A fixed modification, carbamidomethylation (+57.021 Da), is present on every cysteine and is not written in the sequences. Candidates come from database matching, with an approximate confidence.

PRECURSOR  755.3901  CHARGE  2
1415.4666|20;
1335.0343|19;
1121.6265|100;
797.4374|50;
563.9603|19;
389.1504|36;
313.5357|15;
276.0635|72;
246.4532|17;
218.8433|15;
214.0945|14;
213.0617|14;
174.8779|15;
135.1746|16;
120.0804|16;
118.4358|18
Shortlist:
1. CDIPVGAPLNSPAAK (uncertain)
Neutral mass: 1508.766 Da
Fragment assignments: y8 797.44; y12 1121.63; b2 276.06; b3 389.15

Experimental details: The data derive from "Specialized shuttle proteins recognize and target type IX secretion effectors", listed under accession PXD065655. The biological material was derived from Flavobacterium johnsoniae. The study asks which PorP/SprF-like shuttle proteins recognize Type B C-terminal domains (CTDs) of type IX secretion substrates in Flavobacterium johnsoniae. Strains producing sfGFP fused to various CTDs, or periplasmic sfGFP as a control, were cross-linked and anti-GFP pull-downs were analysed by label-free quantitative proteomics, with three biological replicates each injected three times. Sample conditions: strain: CJ1827 (streptomycin-resistant derivative of ATCC 17061); material: cell lysate; medium: Casitone Yeast Extract (CYE); extract: anti-GFP co-immunoprecipitation after DSSO cross-linking. Proteins were proteolysed with trypsin. The instrument in this experiment was Q Exactive Plus. Fragment m/z values are singly charged equivalents where a charge could be assigned, and as recorded otherwise.